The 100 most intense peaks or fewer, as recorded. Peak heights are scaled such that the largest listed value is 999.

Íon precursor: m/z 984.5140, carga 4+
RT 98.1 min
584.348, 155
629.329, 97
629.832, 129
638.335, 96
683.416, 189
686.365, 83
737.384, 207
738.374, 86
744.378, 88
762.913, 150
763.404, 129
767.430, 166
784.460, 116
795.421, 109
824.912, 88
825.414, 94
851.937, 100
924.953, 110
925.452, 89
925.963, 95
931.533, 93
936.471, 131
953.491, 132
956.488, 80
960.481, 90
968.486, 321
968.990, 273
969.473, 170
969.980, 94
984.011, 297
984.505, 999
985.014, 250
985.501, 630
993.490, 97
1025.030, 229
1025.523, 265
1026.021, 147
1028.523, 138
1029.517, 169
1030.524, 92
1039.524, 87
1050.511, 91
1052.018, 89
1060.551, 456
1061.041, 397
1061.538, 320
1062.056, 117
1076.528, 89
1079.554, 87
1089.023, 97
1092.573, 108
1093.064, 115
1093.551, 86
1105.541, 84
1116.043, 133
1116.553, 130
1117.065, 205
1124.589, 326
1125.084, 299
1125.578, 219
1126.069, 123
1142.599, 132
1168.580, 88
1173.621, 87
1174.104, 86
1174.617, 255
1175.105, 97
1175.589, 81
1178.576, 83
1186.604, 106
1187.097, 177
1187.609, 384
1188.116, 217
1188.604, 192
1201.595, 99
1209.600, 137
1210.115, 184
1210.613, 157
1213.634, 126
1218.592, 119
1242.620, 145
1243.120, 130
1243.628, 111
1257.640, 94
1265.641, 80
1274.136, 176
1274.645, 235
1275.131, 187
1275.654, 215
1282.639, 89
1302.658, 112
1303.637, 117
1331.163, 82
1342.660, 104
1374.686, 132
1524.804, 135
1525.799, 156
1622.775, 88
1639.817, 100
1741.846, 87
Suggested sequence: SRGIGIVTFEQSIEAVQAISM(ox)FNGQLLFDRPMHVK (confidence 98%)
Modified residues: oxidation on M21 | Monoisotopic mass: 3934.0233 Da | Mass error: +0.9 ppm | Matched intensity: 43% | Backbone bonds with an ion: 17 of 34 | Taxon: Mus musculus | Observed mass: 3934.027 Da
Peak labels:
m/z 767.430: y6
m/z 1029.517: y8
m/z 1142.599: y9
m/z 924.953: y15++
m/z 968.486: y16++
m/z 1025.030: y17++
m/z 1060.551: y18++
m/z 1124.589: y19++
m/z 1174.104: y20++
m/z 1209.600: y21++
m/z 1274.136: y22++
m/z 1174.617: y31+++
m/z 584.348: b6
m/z 683.416: b7
m/z 784.460: b8
m/z 931.533: b9
m/z 638.335: b12++
m/z 1052.018: y18-NH3++
m/z 1092.573: y19-CH4SO++
m/z 1116.043: y19-NH3++
m/z 1265.641: y22-NH3++
m/z 1257.640: b12-H2O
m/z 629.329: b12-H2O++
m/z 629.832: b12-NH3++
m/z 686.365: b13-NH3++
m/z 984.505: parent++++
m/z 925.452: y15++ isotope
m/z 925.963: y15++ 2nd isotope
m/z 968.990: y16++ isotope
m/z 1025.523: y17++ isotope
m/z 1026.021: y17++ 2nd isotope
m/z 1030.524: y8 isotope
m/z 1116.553: y19-NH3++ isotope
m/z 1125.084: y19++ isotope
m/z 1125.578: y19++ 2nd isotope
m/z 1274.645: y22++ isotope

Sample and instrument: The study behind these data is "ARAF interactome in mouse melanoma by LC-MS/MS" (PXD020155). Derived from Mus musculus. Conditions of this sample: strain: NRAS-mutated mouse melanoma cells; material: cultured melanoma cells; medium: HAM F-12 with 10% fetal bovine serum; extract: anti-ARAF immunoprecipitation, on-bead tryptic digest. Protease used: trypsin. Spectra from Q Exactive HF-X, fragmentation method HCD.